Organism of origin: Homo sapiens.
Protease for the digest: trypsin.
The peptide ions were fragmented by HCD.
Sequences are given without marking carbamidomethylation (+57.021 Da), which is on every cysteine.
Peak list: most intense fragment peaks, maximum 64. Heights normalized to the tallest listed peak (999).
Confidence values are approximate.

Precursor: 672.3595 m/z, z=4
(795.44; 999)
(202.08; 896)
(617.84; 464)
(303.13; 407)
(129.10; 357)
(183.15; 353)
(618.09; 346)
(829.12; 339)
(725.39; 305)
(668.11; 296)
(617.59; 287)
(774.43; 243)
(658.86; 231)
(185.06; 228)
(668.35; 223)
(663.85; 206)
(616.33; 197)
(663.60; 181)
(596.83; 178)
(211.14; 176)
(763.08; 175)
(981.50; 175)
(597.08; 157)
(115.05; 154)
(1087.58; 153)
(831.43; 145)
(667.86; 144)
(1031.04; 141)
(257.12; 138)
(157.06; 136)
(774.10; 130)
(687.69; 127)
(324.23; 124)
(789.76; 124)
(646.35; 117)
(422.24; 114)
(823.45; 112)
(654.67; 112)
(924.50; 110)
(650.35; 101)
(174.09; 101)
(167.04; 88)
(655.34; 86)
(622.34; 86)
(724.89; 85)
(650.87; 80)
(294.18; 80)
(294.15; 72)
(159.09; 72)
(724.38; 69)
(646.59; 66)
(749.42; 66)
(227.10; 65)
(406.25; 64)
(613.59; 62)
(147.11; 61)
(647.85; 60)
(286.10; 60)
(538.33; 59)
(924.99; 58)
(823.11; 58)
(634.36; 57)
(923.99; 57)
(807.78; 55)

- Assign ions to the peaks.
  147.11 (y1 +K) | 294.15 (y2 +M[Oxidation]) | 422.24 (y3 +K) | 650.35 (y5 +LD) | 749.42 (y6 +V) | 658.86 (y11^2+) | 724.38 (y12^2+ +M) | 831.43 (y14^2+ +DV) | 923.99 (y16^2+ +GK) | 616.33 (y16^3+) | 981.50 (y17^2+ +D) | 654.67 (y17^3+) | 1031.04 (y18^2+ +V) | 687.69 (y18^3+) | 1087.58 (y19^2+ +L) | 725.39 (y19^3+) | 763.08 (y20^3+ +I) | 795.44 (y21^3+ +P) | 596.83 (y21^4+) | 829.12 (y22^3+ +T) | 202.08 (b2 +SN) | 303.13 (b3 +T) | 129.10 (y1-H2O) | 185.06 (b2-NH3) | 286.10 (b3-NH3) | 174.09 (a2) | 667.86 (prec-H2O^4+) | 668.11 (prec-NH3^4+) | 183.15 (int PI-CO) | 211.14 (int PI) | 227.10 (int PE) | 324.23 (int PIL) | 538.33 (int PILVD) | 597.08 (y21^4+ iso1) | 668.35 (prec-NH3^4+ iso1) | 724.89 (y12^2+ iso1)

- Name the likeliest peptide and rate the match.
  SNTPILVDGKDVMPEVNKVLDKM[Oxidation]K - very high